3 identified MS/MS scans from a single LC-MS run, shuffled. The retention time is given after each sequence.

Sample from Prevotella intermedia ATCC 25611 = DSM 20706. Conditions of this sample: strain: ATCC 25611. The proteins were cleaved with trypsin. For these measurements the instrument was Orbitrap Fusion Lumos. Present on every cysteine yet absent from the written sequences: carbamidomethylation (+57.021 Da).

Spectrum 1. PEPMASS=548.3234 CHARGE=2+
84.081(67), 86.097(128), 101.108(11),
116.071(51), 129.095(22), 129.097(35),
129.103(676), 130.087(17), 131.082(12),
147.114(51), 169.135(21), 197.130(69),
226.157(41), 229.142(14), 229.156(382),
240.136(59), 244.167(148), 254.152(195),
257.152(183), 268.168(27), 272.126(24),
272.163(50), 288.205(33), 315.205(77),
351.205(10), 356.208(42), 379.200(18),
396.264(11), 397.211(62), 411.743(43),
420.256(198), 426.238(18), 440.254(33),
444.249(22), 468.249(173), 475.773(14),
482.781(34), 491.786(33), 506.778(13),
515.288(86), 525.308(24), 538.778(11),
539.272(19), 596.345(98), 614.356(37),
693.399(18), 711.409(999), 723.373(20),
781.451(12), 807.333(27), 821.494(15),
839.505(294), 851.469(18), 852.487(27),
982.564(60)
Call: IE(me)KPVAEAPK
Confidence in the match: strong, 90%
Fragment ions: 147.114 (y1), 244.167 (y2), 315.205 (y3), 444.249 (y4), 515.288 (y5), 614.356 (y6), 711.409 (y7), 356.208 (y7++), 839.505 (y8), 420.256 (y8++), 982.564 (y9), 491.786 (y9++), 257.152 (b2), 781.451 (b7), 852.487 (b8), 129.103 (y1-H2O), 130.087 (y1-NH3), 226.157 (y2-H2O), 426.238 (y4-H2O), 596.345 (y6-H2O), 693.399 (y7-H2O), 821.494 (y8-H2O), 411.743 (y8-NH3++), 482.781 (y9-H2O++), 229.156 (a2), 169.135 (int PV-CO), 197.130 (int PV), 254.152 (int E(me)K-H2O), 268.168 (int PVA), 272.126 (int AEA), 272.163 (int E(me)K), 396.264 (int KPVA), 397.211 (int PVAE), 468.249 (int PVAEA), 84.081 (Imm-K-NH3), 86.097 (Imm-L/I), 101.108 (Imm-K)
Elution time: 22.5 minutes

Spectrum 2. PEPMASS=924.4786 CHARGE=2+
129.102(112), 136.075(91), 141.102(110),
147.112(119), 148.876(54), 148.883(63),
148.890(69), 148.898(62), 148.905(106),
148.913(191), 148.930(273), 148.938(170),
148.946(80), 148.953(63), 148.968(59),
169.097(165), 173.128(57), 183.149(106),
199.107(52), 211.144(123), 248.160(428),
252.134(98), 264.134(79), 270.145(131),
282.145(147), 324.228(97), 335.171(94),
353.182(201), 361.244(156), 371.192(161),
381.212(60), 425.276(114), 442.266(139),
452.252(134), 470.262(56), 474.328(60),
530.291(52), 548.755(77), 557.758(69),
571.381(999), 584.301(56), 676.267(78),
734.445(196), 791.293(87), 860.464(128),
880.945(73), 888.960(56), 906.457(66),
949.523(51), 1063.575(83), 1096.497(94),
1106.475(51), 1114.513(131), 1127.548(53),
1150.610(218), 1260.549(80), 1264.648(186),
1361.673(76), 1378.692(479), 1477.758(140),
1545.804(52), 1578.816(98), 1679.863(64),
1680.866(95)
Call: APTTVNNSNNTYPLITK
Confidence in the match: very strong, 99%
Fragment ions: 147.112 (y1), 248.160 (y2), 361.244 (y3), 474.328 (y4), 571.381 (y5), 734.445 (y6), 949.523 (y8), 1063.575 (y9), 1150.610 (y10), 1264.648 (y11), 1378.692 (y12), 1477.758 (y13), 1578.816 (y14), 1679.863 (y15), 888.960 (y16++), 169.097 (b2), 270.145 (b3), 371.192 (b4), 470.262 (b5), 584.301 (b6), 1114.513 (b11), 129.102 (y1-H2O), 1361.673 (y12-NH3), 252.134 (b3-H2O), 353.182 (b4-H2O), 452.252 (b5-H2O), 1096.497 (b11-H2O), 1260.549 (b12-NH3), 141.102 (a2), 442.266 (a5), 183.149 (int PL-CO), 199.107 (int PT), 211.144 (int PL), 324.228 (int PLI), 425.276 (int PLIT), 136.075 (Imm-Y), 1680.866 (y15 isotope)
Elution time: 33.8 minutes

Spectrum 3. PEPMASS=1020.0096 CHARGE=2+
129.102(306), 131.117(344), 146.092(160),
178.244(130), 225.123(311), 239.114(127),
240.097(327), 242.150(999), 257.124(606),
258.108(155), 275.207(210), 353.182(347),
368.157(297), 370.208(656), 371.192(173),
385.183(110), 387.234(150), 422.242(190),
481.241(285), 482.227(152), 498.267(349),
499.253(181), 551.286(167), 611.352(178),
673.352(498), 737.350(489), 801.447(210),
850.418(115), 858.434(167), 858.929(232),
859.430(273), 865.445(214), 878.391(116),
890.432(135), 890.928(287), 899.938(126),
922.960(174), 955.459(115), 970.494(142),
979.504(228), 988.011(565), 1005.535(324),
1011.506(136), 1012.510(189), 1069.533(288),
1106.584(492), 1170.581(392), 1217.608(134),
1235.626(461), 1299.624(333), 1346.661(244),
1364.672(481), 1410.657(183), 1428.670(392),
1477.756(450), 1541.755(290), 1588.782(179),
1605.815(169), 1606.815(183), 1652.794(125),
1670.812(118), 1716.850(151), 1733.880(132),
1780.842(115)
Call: LQQQLQ(deam)ETGFKGEEM(ox)KK
Confidence in the match: very strong, 99%
Fragment ions: 275.207 (y2), 422.242 (y3), 551.286 (y4), 737.350 (y6), 865.445 (y7), 1012.510 (y8), 1069.533 (y9), 1170.581 (y10), 1299.624 (y11), 1428.670 (y12), 1541.755 (y13), 242.150 (b2), 370.208 (b3), 498.267 (b4), 611.352 (b5), 129.102 (y1-H2O), 673.352 (y6-CH4SO), 801.447 (y7-CH4SO), 1005.535 (y9-CH4SO), 1106.584 (y10-CH4SO), 1235.626 (y11-CH4SO), 1364.672 (y12-CH4SO), 1410.657 (y12-H2O), 1477.756 (y13-CH4SO), 1605.815 (y14-CH4SO), 1652.794 (y14-NH3), 1733.880 (y15-CH4SO), 1780.842 (y15-NH3), 890.432 (y15-H2O++), 890.928 (y15-NH3++), 225.123 (b2-NH3), 353.182 (b3-NH3), 481.241 (b4-NH3), 988.011 (parent-CH4SO++), 257.124 (int QQ), 371.192 (int QLQ(deam)), 385.183 (int QQQ), 499.253 (int QQLQ(deam)), 1606.815 (y14-CH4SO isotope)
Elution time: 24.5 minutes